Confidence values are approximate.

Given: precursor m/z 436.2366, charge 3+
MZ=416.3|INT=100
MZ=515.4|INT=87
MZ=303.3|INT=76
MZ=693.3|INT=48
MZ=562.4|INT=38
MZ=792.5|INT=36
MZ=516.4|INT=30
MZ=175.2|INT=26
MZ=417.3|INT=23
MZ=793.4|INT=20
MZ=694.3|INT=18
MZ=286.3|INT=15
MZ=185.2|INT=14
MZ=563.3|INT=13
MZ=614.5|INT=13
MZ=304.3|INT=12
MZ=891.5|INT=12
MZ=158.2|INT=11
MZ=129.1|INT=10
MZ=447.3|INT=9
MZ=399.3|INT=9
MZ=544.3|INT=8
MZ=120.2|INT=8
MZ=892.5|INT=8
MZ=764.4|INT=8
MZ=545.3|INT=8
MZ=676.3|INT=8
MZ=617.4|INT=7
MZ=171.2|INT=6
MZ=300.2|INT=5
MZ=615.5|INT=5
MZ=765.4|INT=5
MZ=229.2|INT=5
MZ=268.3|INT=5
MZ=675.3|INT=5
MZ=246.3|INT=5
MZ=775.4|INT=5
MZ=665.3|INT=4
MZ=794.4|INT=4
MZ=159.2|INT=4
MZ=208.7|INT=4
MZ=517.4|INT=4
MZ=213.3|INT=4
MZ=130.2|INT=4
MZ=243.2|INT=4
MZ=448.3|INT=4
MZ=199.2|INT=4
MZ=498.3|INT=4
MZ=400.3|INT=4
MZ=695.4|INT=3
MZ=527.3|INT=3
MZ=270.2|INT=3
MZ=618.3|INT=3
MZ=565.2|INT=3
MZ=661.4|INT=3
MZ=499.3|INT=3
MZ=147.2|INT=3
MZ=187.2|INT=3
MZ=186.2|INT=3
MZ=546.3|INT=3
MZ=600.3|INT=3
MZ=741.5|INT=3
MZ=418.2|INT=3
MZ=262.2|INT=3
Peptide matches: {"KGNFDMVVIGAR": "99%"}
Molecular formula: C57H95N17O16S
Calculated monoisotopic mass: 1305.6863 Da
Cleavages seen: 9 of 11
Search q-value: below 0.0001
From protein: UspA domain protein (Nmar_1659, A9A1P0)
Protein's organism: Nitrosopumilus maritimus
Precursor neutral mass: 1305.688 Da
Order not shown by the fragments: K1-N3
Fragment assignments:
175.2  y1
246.3  y2
303.3  y3
416.3  y4
515.4  y5
614.5  y6
300.2  b3
447.3  b4
562.4  b5
693.3  b6
792.5  b7
891.5  b8
229.2  y2-NH3
286.3  y3-NH3
399.3  y4-NH3
544.3  b5-H2O
675.3  b6-H2O
676.3  b6-NH3
775.4  b7-NH3
158.2  a2
120.2  F immonium
417.3  y4 isotope
448.3  b4 isotope
516.4  y5 isotope
563.3  b5 isotope
615.5  y6 isotope
694.3  b6 isotope
793.4  b7 isotope
892.5  b8 isotope

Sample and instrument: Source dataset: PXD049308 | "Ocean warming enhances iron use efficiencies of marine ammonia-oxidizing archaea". Sample species: Nitrosopumilus maritimus SCM1. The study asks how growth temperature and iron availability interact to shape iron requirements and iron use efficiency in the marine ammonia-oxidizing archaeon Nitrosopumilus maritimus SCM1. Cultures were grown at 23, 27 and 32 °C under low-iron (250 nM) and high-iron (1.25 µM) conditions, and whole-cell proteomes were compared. Experimental condition: strain: SCM1; material: whole cells; medium: trace metal clean medium with 1 mM ammonia. Proteolysis was carried out with trypsin. Tandem mass spectra were obtained on Orbitrap Fusion. Fragment m/z values are accurate only to about 0.5.